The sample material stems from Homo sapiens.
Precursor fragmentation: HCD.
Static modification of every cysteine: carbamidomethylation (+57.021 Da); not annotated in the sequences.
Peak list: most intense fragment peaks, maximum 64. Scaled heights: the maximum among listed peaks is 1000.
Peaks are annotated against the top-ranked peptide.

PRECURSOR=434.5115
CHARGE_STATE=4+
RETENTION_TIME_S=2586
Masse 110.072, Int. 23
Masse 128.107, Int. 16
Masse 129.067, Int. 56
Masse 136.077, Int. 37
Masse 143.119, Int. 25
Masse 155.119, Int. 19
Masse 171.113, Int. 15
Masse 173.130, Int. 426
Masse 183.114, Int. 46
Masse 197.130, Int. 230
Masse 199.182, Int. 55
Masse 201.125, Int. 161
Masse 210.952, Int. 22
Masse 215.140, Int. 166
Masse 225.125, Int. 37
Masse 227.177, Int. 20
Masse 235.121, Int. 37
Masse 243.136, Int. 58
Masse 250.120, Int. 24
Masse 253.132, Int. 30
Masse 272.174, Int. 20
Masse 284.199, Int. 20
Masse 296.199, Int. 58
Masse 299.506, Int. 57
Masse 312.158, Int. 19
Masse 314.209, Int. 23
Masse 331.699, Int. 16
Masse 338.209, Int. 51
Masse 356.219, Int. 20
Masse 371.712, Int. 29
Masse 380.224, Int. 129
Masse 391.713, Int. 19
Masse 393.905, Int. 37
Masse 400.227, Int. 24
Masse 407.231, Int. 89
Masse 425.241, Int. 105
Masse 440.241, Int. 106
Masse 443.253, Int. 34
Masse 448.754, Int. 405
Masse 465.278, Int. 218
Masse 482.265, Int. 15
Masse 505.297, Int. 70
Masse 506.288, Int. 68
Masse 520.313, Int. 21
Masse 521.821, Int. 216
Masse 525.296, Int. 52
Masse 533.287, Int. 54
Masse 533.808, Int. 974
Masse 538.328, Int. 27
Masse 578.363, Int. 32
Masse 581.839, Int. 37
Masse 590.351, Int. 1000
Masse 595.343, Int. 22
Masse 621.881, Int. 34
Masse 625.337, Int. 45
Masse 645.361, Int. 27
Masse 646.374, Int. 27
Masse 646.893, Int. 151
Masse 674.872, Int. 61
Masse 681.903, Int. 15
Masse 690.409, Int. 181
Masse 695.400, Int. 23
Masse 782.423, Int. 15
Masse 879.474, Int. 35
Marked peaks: y2 +PH at 253.132, y4 +PR at 506.288, y5++ +R at 331.699, y6++ +H at 400.227, y7++ +P at 448.754, y7+++ at 299.506, y8++ +L at 505.297, y9++ +G at 533.808, y10++ +L at 590.351, y10+++ at 393.905, y11++ +I at 646.893, y12++ +S at 690.409, b2 +EI at 243.136, b3 +L at 356.219, b4 +S at 443.253, y2-H2O at 235.121, y5-NH3 at 645.361, y6-NH3 at 782.423, y6-NH3++ at 391.713, y7-NH3 at 879.474, y7-NH3++ at 440.241, y9-NH3++ at 525.296, y10-NH3++ at 581.839, b2-H2O at 225.125, b3-H2O at 338.209, b4-H2O at 425.241, b5-H2O at 538.328, a2 at 215.140, int(LG-CO) at 143.119, int(LG) at 171.113, int(LS-CO) at 173.130, int(LS-H2O) at 183.114, int(IL-CO) at 199.182, int(LS) at 201.125, int(IL) at 227.177, int(ILG) at 284.199, int(ILS-H2O) at 296.199, int(ILS) at 314.209, immonium H at 110.072
Suggested sequence: EILSILGLPHRPRPH
ID confidence: 0.99
Other possibilities: none found
Mods: none
Molecular formula: C79H131N25O19
Theoretical neutral mass: 1734.0053 Da
Error: +6.7 ppm
Explained intensity: 76%
Cleavages seen: 11 of 14
From protein: Bone morphogenetic protein 7 (BMP7, P18075)
Position in protein: 57-71
Measured neutral mass: 1734.017 Da